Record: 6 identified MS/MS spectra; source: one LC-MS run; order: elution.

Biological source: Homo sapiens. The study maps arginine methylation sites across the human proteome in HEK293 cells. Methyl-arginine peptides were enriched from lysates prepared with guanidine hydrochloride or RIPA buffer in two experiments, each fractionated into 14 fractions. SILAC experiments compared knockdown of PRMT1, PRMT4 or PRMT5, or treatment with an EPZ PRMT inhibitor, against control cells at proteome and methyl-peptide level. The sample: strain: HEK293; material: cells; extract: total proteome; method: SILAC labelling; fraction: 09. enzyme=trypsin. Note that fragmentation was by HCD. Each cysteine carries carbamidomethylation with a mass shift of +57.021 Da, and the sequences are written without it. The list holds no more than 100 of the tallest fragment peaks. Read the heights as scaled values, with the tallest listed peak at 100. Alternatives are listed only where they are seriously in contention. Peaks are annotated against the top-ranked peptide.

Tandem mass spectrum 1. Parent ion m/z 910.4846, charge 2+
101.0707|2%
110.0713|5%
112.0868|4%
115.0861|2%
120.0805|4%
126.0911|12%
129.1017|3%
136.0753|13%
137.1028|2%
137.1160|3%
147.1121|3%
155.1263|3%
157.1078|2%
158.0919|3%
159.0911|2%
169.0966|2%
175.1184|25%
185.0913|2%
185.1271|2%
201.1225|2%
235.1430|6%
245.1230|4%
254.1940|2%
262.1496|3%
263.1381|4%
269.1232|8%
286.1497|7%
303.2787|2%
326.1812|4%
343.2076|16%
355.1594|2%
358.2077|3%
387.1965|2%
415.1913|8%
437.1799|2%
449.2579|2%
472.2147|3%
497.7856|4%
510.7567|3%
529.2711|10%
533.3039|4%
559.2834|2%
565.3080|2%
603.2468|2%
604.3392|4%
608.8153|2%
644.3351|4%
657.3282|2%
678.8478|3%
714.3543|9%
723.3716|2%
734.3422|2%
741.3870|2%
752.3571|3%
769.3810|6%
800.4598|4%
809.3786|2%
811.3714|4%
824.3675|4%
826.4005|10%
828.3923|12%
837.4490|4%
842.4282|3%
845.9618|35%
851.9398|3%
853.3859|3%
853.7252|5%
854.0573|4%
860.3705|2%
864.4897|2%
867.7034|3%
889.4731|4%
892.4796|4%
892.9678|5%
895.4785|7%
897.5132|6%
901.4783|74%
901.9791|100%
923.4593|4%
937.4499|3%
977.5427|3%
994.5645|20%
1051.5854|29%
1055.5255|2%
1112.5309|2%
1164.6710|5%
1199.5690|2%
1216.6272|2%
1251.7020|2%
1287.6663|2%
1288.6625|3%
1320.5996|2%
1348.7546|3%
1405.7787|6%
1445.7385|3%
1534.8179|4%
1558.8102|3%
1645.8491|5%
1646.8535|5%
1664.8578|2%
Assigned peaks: y1 +R 175.1184, y2 +S 262.1496, y5 +SAL 533.3039, y6 +A 604.3392, y8 +PV 800.4598, y9 +P 897.5132, y9++ 449.2579, y10 +P 994.5645, y10++ 497.7856, y11 +G 1051.5854, y12 +L 1164.6710, y13 +S 1251.7020, y14 +P 1348.7546, y15 +G 1405.7787, y16 +E 1534.8179, y17++ +R 845.9618, b2 +ER 286.1497, b3 +E 415.1913, b4 +G 472.2147, b7 +PSL 769.3810, b8 +G 826.4005, b9 +P 923.4593, b10++ +P 510.7567, b11++ +P 559.2834, b12 +V 1216.6272, b12++ 608.8153, b13 +A 1287.6663, b13++ 644.3351, b15 +SA 1445.7385, b15++ 723.3716, b16 +L 1558.8102, b17 +S 1645.8491, y1-H2O 157.1078, y1-NH3 158.0919, y2-NH3 245.1230, y3-NH3 358.2077, y10-NH3 977.5427, y17-NH3++ 837.4490, b2-NH3 269.1232, b7-NH3 752.3571, b8-NH3 809.3786, b14-H2O++ 678.8478, a3 387.1965, a7 741.3870, precursor-H2O++ 901.4783, internal PS 185.0913, internal AL 185.1271, internal SL 201.1225, imm R-NH3 112.0868, precursor-H2O++ isotope 901.9791, b13 isotope 1288.6625, b17 isotope 1646.8535
Best candidate: EREGPSLGPPPVASALSR
Confidence: 0.99
Other candidates: -
Intensity explained: 69%

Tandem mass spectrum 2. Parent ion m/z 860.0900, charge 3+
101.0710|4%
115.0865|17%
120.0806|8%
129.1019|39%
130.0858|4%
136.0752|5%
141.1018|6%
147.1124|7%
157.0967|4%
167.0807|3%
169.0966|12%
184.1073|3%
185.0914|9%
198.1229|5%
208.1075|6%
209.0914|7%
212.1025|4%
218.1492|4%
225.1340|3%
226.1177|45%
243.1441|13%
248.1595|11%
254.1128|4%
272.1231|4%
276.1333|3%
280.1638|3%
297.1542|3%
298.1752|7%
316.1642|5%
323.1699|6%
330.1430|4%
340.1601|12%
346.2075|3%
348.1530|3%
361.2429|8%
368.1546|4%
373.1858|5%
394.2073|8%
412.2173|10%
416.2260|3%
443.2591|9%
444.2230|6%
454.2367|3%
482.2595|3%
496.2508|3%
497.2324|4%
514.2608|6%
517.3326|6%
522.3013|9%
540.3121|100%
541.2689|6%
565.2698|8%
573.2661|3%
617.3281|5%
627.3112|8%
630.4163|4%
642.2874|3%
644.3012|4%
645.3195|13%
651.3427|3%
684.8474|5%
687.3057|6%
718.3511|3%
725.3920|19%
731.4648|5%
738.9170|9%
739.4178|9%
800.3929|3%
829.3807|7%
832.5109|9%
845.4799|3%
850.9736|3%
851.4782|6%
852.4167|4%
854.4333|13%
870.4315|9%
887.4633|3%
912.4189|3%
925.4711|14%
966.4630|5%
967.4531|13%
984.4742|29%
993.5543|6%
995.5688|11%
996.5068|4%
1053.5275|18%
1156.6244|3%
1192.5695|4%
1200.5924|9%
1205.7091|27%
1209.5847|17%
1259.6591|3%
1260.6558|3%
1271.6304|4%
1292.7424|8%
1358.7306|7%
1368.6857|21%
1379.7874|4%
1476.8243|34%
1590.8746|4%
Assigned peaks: y1 +K 147.1124, y2 +A 218.1492, y4 +GA 346.2075, y5 +P 443.2591, y6 +P 540.3121, y8 +GQ 725.3920, y9 +E 854.4333, y10 +A 925.4711, y11 +A 996.5068, y12 +G 1053.5275, y13 +F 1200.5924, y14 +A 1271.6304, y15 +P 1368.6857, y15++ 684.8474, b2 +SP 185.0914, b3 +L 298.1752, b5 +PS 482.2595, b6 +Y 645.3195, b9 +PGA 870.4315, b10 +N 984.4742, b12 +PQ 1209.5847, y1-H2O 129.1019, y1-NH3 130.0858, y7-NH3 651.3427, y10-H2O++ 454.2367, b2-H2O 167.0807, b3-H2O 280.1638, b6-H2O 627.3112, b9-H2O 852.4167, b10-H2O 966.4630, b10-NH3 967.4531, b12-NH3 1192.5695, a2 157.0967, a6 617.3281, internal PA-CO 141.1018, internal PA 169.0966, internal NP-CO 184.1073, internal PQ-CO 198.1229, internal NP 212.1025, internal PQ 226.1177, internal AAE-H2O 254.1128, internal AAE 272.1231, internal AFG 276.1333, internal QPA 297.1542, internal PAF 316.1642, internal PQP 323.1699, internal PSY-H2O 330.1430, internal NPQ 340.1601, internal PSY 348.1530, internal PAFG 373.1858, internal PQPA 394.2073, internal QPAF 444.2230, internal PGANPQ 565.2698, internal PSYPGA 573.2661, imm Q 101.0710, imm F 120.0806, imm Y 136.0752
Best candidate: SPLPSYPGANPQPAFGAAEGQPPGAAK selected as M+1
Confidence: 0.85
Other candidates: -
Intensity explained: 65%
Probably co-isolated: KNPSSPLYTTLGVITK [z=2] - b2 243.1441, y2 248.1595, y3 361.2429, b5 514.2608, y5 517.3326, y6 630.4163, y7 731.4648, y8 832.5109, b8 887.4633, y9 995.5688, y11 1205.7091, b12 1259.6591, y12 1292.7424, b13 1358.7306, y14 1476.8243, y15 1590.8746

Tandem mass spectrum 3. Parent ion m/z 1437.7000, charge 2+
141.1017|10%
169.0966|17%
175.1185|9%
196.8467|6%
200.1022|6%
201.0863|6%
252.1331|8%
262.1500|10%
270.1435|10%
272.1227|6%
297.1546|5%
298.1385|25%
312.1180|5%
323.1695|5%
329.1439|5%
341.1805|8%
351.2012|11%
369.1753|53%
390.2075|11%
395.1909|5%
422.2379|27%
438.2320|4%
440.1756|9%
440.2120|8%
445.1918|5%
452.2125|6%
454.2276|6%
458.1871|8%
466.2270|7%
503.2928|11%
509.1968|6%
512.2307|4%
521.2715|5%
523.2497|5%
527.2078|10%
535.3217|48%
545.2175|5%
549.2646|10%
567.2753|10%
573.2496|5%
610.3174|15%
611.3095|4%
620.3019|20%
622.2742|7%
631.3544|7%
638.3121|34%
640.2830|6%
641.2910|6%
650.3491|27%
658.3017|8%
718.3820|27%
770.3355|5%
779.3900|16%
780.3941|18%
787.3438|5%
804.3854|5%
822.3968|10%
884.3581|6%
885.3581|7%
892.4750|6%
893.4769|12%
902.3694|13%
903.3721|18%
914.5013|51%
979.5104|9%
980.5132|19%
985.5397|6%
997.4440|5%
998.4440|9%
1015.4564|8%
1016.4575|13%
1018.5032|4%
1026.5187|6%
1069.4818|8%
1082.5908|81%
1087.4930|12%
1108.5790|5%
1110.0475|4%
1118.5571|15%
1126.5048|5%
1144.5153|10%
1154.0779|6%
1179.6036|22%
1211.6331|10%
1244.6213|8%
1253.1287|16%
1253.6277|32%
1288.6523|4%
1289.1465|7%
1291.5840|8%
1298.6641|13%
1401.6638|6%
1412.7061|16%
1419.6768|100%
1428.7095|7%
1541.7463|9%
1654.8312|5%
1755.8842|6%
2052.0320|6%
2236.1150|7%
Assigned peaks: y1 +R 175.1185, y2 +S 262.1500, y3 +Q 390.2075, y4 +L 503.2928, y5 +Q 631.3544, y6 +S 718.3820, y8 +PV 914.5013, y9 +A 985.5397, y10 +P 1082.5908, y11 +E 1211.6331, y12 +S 1298.6641, y13 +N 1412.7061, y14 +E 1541.7463, y15 +L 1654.8312, y16 +T 1755.8842, y19 +PAQ 2052.0320, y19++ 1026.5187, y21 +PS 2236.1150, y22++ +A 1154.0779, y24++ +PT 1253.1287, y25++ +A 1288.6523, b2 +PA 169.0966, b3 +E 298.1385, b4 +A 369.1753, b5 +P 466.2270, b6 +T 567.2753, b7 +A 638.3121, b9 +PS 822.3968, y21-NH3++ 1110.0475, y24-NH3++ 1244.6213, b6-H2O 549.2646, b7-H2O 620.3019, b9-H2O 804.3854, a2 141.1017, a3 270.1435, a4 341.1805, a5 438.2320, a7 610.3174, precursor-NH3++ 1428.7095, internal AQ 200.1022, internal AE 201.0863, internal AEA 272.1227, internal PAQ 297.1546, internal EPAP 395.1909, internal PTAPS 454.2276, y24++ isotope 1253.6277, y25++ isotope 1289.1465
Best candidate: PAEAPTAPSPAQTLENSEPAPVSQLQSR selected as M+1
Confidence: 0.90
Other candidates: -
Intensity explained: 52%

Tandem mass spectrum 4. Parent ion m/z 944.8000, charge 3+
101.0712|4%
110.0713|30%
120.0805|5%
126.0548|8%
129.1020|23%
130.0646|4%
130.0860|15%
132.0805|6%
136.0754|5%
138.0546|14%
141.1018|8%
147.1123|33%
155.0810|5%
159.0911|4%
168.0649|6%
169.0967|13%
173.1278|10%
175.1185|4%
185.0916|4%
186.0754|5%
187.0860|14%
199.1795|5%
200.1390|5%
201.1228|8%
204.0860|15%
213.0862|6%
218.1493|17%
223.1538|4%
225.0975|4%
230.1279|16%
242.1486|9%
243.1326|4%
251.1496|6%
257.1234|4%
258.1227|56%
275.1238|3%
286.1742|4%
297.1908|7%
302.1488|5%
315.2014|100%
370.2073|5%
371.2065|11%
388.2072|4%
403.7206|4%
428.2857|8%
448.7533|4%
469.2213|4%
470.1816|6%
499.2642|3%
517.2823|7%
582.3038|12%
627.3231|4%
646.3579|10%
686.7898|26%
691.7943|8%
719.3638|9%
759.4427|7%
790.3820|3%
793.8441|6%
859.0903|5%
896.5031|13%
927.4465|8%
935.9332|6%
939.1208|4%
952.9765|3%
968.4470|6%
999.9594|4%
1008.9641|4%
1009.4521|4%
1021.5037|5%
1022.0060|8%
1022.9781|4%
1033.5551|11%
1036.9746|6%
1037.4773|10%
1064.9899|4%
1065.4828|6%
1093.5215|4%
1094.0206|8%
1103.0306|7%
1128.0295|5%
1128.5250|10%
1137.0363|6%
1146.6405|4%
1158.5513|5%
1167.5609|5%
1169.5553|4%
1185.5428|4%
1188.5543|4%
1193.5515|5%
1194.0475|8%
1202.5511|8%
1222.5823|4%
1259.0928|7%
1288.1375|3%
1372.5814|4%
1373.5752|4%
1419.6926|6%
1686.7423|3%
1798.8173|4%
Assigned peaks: y1 +K 147.1123, y2 +A 218.1493, y3 +P 315.2014, y4 +I 428.2857, y6 +SM 646.3579, y7 +I 759.4427, y8 +H 896.5031, y8++ 448.7533, y9 +H 1033.5551, y9++ 517.2823, y10 +L 1146.6405, y16++ 952.9765, y17++ +H 1021.5037, y18++ +Y 1103.0306, b2 +AW 258.1227, b3 +L 371.2065, b4 +Q 499.2642, b5 +Q 627.3231, b6 +Y 790.3820, b7 +H 927.4465, b9 +NQ 1169.5553, b12++ +CQE 793.8441, b14 +VL 1798.8173, b15++ +H 968.4470, b16++ +H 1036.9746, b17++ +I 1093.5215, b18++ +S 1137.0363, b19++ +M 1202.5511, b20++ +I 1259.0928, y1-H2O 129.1020, y1-NH3 130.0860, y2-H2O 200.1390, y2-NH3 201.1228, y3-H2O 297.1908, y18-H2O++ 1094.0206, y19-NH3++ 1158.5513, y20-NH3++ 1222.5823, b18-H2O++ 1128.0295, b18-NH3++ 1128.5250, b19-H2O++ 1193.5515, b19-NH3++ 1194.0475, a2 230.1279, internal PA-CO 141.1018, internal PA 169.0967, internal LH-CO 223.1538, internal LQ 242.1486, internal LH 251.1496, internal QQ 257.1234, internal HH 275.1238, internal LQQ 370.2073, internal LHH 388.2072, internal HISM 469.2213, imm Q 101.0712, imm H 110.0713, imm Y 136.0754, imm W 159.0911, y17++ isotope 1022.0060, b16++ isotope 1037.4773
Best candidate: AWLQQYHNQCQEVLHHISMIPAK selected as M+1
Confidence: 0.90
Other candidates: -
Intensity explained: 69%

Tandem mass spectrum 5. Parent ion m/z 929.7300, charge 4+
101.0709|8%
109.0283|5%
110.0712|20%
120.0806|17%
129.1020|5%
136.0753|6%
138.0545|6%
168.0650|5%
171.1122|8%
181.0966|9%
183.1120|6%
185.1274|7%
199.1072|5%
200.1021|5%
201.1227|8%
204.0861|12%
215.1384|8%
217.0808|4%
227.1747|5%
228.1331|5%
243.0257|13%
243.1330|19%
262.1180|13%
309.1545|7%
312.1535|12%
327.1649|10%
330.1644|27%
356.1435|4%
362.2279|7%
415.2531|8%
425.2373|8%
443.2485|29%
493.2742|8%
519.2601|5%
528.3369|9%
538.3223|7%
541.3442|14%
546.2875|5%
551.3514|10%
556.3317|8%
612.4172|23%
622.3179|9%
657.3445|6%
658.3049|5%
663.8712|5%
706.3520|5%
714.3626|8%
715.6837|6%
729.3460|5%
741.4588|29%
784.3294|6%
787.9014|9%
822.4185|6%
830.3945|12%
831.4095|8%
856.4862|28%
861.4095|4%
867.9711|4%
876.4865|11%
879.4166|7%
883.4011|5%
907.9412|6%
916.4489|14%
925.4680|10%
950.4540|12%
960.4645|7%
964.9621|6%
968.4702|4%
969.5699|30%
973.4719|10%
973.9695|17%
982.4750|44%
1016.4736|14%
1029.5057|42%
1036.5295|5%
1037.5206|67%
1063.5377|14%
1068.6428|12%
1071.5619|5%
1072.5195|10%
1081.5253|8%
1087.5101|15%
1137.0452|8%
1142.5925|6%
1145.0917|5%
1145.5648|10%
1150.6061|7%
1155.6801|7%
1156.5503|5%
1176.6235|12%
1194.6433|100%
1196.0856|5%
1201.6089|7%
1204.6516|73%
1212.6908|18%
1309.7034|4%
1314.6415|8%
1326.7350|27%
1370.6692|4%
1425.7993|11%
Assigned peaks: y5 612.4172, y6 +E 741.4588, y7 +D 856.4862, y8 +I 969.5699, y9 +V 1068.6428, y10 +S 1155.6801, y11 +G 1212.6908, y12 +N 1326.7350, y12++ 663.8712, y13 +V 1425.7993, y16++ +PTQ 876.4865, y22++ 1201.6089, b2 +IE 243.1330, b4 +IH 493.2742, b5 +E 622.3179, b7 +QE 879.4166, b8 +A 950.4540, b9 +I 1063.5377, b10 +L 1176.6235, b11++ +H 657.3445, b12++ +N 714.3626, b13++ +F 787.9014, b14++ +S 831.4095, b17++ +STN 982.4750, b19++ +PT 1081.5253, b20++ +Q 1145.5648, y1-H2O 129.1020, y6-H2O++ 362.2279, y12-NH3 1309.7034, y16-NH3++ 867.9711, b7-H2O 861.4095, b16-H2O++ 916.4489, b17-H2O++ 973.4719, b17-NH3++ 973.9695, b19-H2O++ 1072.5195, b20-NH3++ 1137.0452, a2 215.1384, internal PT-CO 171.1122, internal PT-H2O 181.0966, internal AI 185.1274, internal PT 199.1072, internal IL 227.1747, internal QV 228.1331, internal NF 262.1180, internal PTQ-H2O 309.1545, internal PTQ 327.1649, imm Q 101.0709, imm H 110.0712, imm F 120.0806
Best candidate: IEIHEQEAILHNFSSTNPTQVNGSVIDEPVRLK selected as M+1
Confidence: 0.90
Other candidates: -
Intensity explained: 47%

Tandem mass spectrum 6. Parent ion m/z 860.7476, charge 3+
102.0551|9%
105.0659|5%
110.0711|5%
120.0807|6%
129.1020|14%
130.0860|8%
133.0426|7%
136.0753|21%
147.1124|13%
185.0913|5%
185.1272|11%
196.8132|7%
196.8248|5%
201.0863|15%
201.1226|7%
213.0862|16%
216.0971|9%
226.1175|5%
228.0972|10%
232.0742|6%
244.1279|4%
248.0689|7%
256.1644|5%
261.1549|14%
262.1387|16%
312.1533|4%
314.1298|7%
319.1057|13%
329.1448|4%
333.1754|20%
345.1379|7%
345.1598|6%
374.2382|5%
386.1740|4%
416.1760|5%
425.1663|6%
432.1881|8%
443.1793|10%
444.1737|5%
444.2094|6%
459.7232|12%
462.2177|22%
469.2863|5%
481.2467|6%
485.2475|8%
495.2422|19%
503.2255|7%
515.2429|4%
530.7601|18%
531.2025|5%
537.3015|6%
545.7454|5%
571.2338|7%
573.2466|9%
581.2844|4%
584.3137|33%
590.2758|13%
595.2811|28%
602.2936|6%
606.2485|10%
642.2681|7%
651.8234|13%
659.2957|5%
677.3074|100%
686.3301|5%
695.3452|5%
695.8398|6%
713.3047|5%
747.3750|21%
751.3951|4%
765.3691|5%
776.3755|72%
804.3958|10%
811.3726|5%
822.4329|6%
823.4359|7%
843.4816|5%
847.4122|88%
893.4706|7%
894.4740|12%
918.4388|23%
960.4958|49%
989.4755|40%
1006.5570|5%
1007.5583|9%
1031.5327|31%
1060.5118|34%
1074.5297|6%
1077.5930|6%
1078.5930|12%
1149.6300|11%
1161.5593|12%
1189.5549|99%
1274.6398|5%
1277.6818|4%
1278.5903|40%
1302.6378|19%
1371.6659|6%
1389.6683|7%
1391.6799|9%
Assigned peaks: y1 +K 147.1124, y2 +D 262.1387, y3 +A 333.1754, y4 +E 462.2177, y5 +Q 590.2758, y6 +S 677.3074, y7 +V 776.3755, y8 +A 847.4122, y9 +L 960.4958, y10 +A 1031.5327, y12 +SC 1278.5903, y13 +I 1391.6799, b3 +DNR 386.1740, b4 +V 485.2475, b5 +V 584.3137, b6 +Y 747.3750, b7 +G 804.3958, b9 +GG 918.4388, b9++ 459.7232, b10 +A 989.4755, b10++ 495.2422, b11 +A 1060.5118, b11++ 530.7601, b12 +E 1189.5549, b12++ 595.2811, b13 +I 1302.6378, b13++ 651.8234, b14 +S 1389.6683, b14++ 695.3452, y1-H2O 129.1020, y1-NH3 130.0860, y2-H2O 244.1279, y4-H2O 444.2094, y5-NH3 573.2466, y6-H2O 659.2957, b14-H2O 1371.6659, b14-H2O++ 686.3301, a12 1161.5593, a13 1274.6398, internal AL 185.1272, internal AE 201.0863, internal IS 201.1226, internal SQ 216.0971, internal CA 232.0742, internal SC 248.0689, internal ALA 256.1644, internal SCA 319.1057, internal QEA 329.1448, internal SQE 345.1379, internal CAL 345.1598, internal SQEA 416.1760, internal ISCA 432.1881, internal QEAD 444.1737, internal NRVV 469.2863, imm E 102.0551, imm C(cam) 133.0426, imm Y 136.0753
Best candidate: DNRVVYGGGAAEISCALAVSQEADK
Confidence: 0.99
Other candidates: -
Intensity explained: 79%